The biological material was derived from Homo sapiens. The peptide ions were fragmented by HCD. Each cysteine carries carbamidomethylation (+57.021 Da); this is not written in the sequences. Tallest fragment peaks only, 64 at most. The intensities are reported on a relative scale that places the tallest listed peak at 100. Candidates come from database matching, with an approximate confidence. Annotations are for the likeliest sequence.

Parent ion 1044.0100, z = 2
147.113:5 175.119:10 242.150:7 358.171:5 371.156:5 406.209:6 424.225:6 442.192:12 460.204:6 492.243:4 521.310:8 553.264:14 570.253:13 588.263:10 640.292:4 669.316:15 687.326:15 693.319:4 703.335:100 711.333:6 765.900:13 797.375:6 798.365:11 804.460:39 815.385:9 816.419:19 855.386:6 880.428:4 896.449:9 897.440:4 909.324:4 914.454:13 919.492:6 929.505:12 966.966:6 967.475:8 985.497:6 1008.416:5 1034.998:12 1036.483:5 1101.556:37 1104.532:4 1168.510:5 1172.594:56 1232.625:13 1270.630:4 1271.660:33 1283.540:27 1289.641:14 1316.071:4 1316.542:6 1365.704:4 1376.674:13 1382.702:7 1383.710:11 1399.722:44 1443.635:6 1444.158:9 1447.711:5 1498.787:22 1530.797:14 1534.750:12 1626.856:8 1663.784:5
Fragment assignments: y1 (175.119), y4 (492.243), y6 (703.335), y7 (816.419), y8 (929.505), y10 (1101.556), y11 (1172.594), y12 (1271.660), y13 (1399.722), y14 (1498.787), y15 (1626.856), b5 (460.204), b6 (588.263), b7 (687.326), b8 (815.385), b9 (914.454), b10 (985.497), b13 (1270.630), b14 (1383.710), y13-NH3 (1382.702), b4-H2O (371.156), b5-H2O (442.192), b6-H2O (570.253), b7-H2O (669.316), b8-H2O (797.375), b8-NH3 (798.365), b9-H2O (896.449), b9-NH3 (897.440), b10-H2O (967.475), b14-H2O (1365.704), prec-NH3++ (1034.998), int TGAQ (358.171)
Proposed peptide: ETTGAQVQVAGDLLPNSTER with an M+1 precursor - high
Elemental formula: C86H144N26O34; Theoretical neutral mass: 2085.0338 Da; Cleavages seen: 11 of 19; Species: Homo sapiens; Precursor neutral mass: 2086.005 Da (M+1 peak); Residues the ladder does not order: E1-A5, G11-D12, P15-N16, S17-E19